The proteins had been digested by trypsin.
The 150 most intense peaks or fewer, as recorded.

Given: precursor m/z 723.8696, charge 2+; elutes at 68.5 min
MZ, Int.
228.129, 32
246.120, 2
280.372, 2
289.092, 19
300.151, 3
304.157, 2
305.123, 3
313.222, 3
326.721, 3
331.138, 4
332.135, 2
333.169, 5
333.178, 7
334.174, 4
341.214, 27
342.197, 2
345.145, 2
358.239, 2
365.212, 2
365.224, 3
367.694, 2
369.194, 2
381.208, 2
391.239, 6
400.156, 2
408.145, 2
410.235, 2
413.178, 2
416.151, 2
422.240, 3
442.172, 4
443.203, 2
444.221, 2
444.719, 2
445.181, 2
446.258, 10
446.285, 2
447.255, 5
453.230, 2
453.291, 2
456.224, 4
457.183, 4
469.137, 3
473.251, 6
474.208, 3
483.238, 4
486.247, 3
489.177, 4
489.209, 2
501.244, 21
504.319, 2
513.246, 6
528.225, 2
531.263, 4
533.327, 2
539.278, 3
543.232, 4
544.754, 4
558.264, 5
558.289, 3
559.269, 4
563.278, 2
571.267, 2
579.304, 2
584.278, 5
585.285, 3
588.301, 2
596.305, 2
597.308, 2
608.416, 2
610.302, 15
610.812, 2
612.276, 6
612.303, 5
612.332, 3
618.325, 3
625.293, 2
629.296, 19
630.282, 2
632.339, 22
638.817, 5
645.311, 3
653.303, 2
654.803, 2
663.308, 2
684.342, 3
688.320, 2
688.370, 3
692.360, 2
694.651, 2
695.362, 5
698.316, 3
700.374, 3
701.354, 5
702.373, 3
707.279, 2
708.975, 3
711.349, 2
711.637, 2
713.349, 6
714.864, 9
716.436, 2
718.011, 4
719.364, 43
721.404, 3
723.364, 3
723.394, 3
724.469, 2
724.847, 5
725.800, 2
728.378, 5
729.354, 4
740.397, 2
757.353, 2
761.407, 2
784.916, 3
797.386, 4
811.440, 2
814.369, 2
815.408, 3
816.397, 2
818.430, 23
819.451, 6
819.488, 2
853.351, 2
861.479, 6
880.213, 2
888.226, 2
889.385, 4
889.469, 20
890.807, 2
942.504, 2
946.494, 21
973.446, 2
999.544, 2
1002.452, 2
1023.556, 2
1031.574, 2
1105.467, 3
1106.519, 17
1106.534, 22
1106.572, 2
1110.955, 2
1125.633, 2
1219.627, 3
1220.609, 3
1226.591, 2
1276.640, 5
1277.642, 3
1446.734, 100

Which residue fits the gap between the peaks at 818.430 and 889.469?
Observed 71.039, residue mass 71.037, matched to alanine (A).

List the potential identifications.
(+57.02)-LGLC(+57.02)GAVSWLDAK (probable, 90%)

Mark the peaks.
228.129 (b2), 289.092 (internal C(+57.02)GA), 300.151 (internal LDA), 313.222 (a3), 333.178 (y3), 341.214 (b3), 444.221 (internal AVSW), 446.258 (y4), 473.251 (a4), 483.238 (b4-H2O), 501.244 (b4), 544.754 (y10-H2O^2), 558.264 (b5), 559.269 (b5 13C), 610.302 (y11^2), 629.296 (b6), 632.339 (y5), 638.817 (y12^2), 700.374 (a7), 701.354 (y6-H2O), 714.864 (precursor-H2O^2), 719.364 (y6), 728.378 (b7), 797.386 (b8-H2O), 815.408 (b8), 818.430 (y7), 889.469 (y8), 946.494 (y9), 1106.534 (y10), 1219.627 (y11), 1276.640 (y12), 1277.642 (y12 13C), 1446.734 (precursor)

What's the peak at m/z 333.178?
It is y3 at m/z 333.178: the last 3 residues (DAK), charge 1+.